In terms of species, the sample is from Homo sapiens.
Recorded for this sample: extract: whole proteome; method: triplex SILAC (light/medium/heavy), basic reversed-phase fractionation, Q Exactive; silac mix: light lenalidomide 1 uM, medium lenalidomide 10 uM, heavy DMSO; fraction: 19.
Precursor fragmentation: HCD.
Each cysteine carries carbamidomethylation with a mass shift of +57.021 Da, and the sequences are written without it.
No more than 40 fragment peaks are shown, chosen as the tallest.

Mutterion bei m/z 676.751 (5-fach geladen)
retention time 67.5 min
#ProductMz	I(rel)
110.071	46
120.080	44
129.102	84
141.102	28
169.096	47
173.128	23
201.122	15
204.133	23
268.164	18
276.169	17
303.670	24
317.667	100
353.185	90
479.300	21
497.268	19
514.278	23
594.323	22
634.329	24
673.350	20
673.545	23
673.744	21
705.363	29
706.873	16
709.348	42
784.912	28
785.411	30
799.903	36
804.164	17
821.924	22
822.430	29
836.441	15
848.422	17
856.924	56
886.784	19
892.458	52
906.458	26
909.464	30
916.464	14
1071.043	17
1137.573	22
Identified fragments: y2+ +GK at 204.133 | y4+ +FK at 479.300 | y5+ +D at 594.323 | y6+ +D at 709.348 | y7+ +L at 822.430 | y8+ +S at 909.464 | y10+ +DL at 1137.573 | y12++ +FK at 706.873 | y14++ +GE at 799.903 | y15++ +N at 856.924 | y16++ +V at 906.458 | y24+++ at 892.458 | b2+ +PA at 169.096 | b3+ +V at 268.164 | b5+ +TQ at 497.268 | b6+ +H at 634.329 | b6++ at 317.667 | b7+ +A at 705.363 | b7++ at 353.185 | b15++ at 784.912 | y1-H2O+ at 129.102 | a2+ at 141.102 | precursor-NH3^5 at 673.350 | internal-VT-CO at 173.128 | internal-VT at 201.122 | internal-FK at 276.169 | imm. H at 110.071 | imm. F at 120.080 | precursor-NH3^5 isotope at 673.545 | precursor-NH3^5 2nd isotope at 673.744 | b15++ isotope at 785.411
Proposed peptide: PAVTQHAPYFKGTAVVNGEFKDLSLDDFKGK 99%
Modifications: none | Formula: C155H235N39O46 | Monoisotopic mass: 3378.7248 Da | Intensity explained: 87% | Protein match: Thioredoxin-dependent peroxide reductase, mitochondrial (PRDX3, P30048) | Precursor neutral mass: 3378.719 Da | Stretches of unproven order: P1-A2, T4-Q5, P8-V15, G18-E19, F20-K21, D22-L23, F28-K29, G30-K31